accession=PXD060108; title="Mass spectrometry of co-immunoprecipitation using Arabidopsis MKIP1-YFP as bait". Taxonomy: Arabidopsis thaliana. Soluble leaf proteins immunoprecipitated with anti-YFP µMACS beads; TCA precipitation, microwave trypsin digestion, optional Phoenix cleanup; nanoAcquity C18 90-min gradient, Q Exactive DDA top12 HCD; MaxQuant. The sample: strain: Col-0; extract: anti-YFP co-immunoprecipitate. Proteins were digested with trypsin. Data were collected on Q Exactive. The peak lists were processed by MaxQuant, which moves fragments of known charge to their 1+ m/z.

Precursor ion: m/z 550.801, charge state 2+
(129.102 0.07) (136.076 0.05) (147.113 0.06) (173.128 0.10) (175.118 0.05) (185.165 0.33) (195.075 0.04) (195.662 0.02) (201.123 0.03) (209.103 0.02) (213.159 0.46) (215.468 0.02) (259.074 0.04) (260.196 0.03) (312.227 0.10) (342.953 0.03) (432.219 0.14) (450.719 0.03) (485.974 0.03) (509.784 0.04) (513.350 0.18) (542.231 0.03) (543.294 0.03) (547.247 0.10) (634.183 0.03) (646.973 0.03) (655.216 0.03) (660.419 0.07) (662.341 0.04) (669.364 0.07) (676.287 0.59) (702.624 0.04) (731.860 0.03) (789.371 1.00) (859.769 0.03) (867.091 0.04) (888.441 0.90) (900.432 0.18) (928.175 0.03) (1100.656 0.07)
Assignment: VLVIEDGEAR
Confidence in the match: firm
Mods: none | Molecular formula: C47H81N13O17 | Monoisotopic mass: 1099.5873 Da | Backbone bonds with an ion: 6 of 9 | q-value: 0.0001 | Measured neutral mass: 1099.587 Da | Residues the ladder does not order: V1-L2, G7-A9
Ions assigned:
(129.102 0.07) [?] (136.076 0.05) [?] (147.113 0.06) [?] (173.128 0.10) [?] (175.118 0.05) [y(1)] (185.165 0.33) [a(2)] (195.075 0.04) [?] (195.662 0.02) [?] (201.123 0.03) [?] (209.103 0.02) [?] (213.159 0.46) [b(2)] (215.468 0.02) [?] (259.074 0.04) [?] (260.196 0.03) [?] (312.227 0.10) [b(3)] (342.953 0.03) [?] (432.219 0.14) [y(4)] (450.719 0.03) [?] (485.974 0.03) [?] (509.784 0.04) [?] (513.350 0.18) [?] (542.231 0.03) [?] (543.294 0.03) [?] (547.247 0.10) [y(5)] (634.183 0.03) [?] (646.973 0.03) [?] (655.216 0.03) [?] (660.419 0.07) [?] (662.341 0.04) [?] (669.364 0.07) [?] (676.287 0.59) [y(6)] (702.624 0.04) [?] (731.860 0.03) [?] (789.371 1.00) [y(7)] (859.769 0.03) [?] (867.091 0.04) [?] (888.441 0.90) [y(8)] (900.432 0.18) [?] (928.175 0.03) [?] (1100.656 0.07) [?]